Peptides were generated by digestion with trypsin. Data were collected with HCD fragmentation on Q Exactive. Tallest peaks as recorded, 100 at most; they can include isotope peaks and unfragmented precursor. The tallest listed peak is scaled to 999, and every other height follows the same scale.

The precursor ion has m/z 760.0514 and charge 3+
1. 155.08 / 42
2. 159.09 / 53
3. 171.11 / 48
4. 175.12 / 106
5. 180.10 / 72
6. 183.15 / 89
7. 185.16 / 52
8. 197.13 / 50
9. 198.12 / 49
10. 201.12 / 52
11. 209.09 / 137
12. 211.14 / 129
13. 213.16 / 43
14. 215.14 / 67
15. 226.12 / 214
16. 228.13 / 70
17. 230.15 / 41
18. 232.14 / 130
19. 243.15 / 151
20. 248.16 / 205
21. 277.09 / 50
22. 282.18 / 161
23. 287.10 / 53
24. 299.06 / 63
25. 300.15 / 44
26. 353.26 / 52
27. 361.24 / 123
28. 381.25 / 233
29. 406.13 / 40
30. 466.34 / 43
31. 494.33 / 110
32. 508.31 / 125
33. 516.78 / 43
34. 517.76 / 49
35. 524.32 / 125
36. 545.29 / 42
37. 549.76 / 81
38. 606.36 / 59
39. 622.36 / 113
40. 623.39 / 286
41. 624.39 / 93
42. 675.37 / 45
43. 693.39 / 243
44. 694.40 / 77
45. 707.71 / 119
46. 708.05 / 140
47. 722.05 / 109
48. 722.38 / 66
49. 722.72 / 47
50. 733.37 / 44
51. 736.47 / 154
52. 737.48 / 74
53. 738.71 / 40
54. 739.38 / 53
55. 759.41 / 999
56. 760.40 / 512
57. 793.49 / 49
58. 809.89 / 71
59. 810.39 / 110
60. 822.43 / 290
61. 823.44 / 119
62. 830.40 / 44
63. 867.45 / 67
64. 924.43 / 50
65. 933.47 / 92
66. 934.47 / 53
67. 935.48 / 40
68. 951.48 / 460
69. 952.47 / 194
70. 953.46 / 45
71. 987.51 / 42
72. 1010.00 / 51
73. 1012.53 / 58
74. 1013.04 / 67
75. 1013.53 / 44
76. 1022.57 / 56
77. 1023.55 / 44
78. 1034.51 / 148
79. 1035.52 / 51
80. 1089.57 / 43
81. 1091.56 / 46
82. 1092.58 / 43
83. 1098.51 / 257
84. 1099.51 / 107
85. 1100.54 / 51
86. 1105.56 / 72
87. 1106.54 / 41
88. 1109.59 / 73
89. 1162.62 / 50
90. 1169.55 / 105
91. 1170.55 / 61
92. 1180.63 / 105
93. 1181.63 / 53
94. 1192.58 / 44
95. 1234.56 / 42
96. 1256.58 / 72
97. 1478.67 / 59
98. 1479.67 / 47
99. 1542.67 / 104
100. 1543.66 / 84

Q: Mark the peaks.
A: 171.11 -> int AV; 183.15 -> int PL-28; 185.16 -> int VI-28; 197.13 -> int LT-18; 211.14 -> int PL; 213.16 -> int VI; 215.14 -> int LT; 226.12 -> b2-17; 228.13 -> int IGG; 230.15 -> y2-18; 243.15 -> b2; 248.16 -> y2; 277.09 -> int M[Oxidation]E; 282.18 -> int PLA; 287.10 -> int GGGD; 361.24 -> y3; 381.25 -> int PLAV; 406.13 -> int M[Oxidation]EE; 494.33 -> int PLAVI; 508.31 -> y4; 517.76 -> y9-64^2+; 524.32 -> b5; 549.76 -> y9^2+; 606.36 -> b6-17; 622.36 -> y5; 623.39 -> b6; 624.39 -> b6 iso1; 693.39 -> y6; 694.40 -> y6 iso1; 736.47 -> b7; 737.48 -> b7 iso1; 738.71 -> parent-64^3+; 793.49 -> b8; 822.43 -> y7; 823.44 -> y7 iso1; 933.47 -> y8-18; 934.47 -> y8-18 iso1; 951.48 -> y8; 952.47 -> y8 iso1; 1010.00 -> y20-17^2+; 1022.57 -> b11; 1034.51 -> y9-64; 1098.51 -> y9; 1099.51 -> y9 iso1; 1109.59 -> b12; 1162.62 -> b13-18; 1169.55 -> y10; 1170.55 -> y10 iso1; 1180.63 -> b13; 1181.63 -> b13 iso1; 1192.58 -> y11-64; 1256.58 -> y11; 1478.67 -> y15-64; 1479.67 -> y15-64 iso1; 1542.67 -> y15; 1543.66 -> y15 iso1

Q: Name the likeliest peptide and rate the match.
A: NKPLAVIGGGDSAM[Oxidation]EEANFLTK (high, 99%)

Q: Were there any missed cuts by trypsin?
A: Count: 0.

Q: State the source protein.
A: Thioredoxin reductase (LOC104218868, A0A1U7W0E9, Nicotiana sylvestris), residues 196 to 217; it is shared, with other genes numbering 2.

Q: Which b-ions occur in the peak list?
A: b2, b5, b6, b7, b8, b11, b12 and b13.

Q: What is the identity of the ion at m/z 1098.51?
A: That's y9 at m/z 1098.51, in other words the last 9 residues (MEEANFLTK), charge 1+.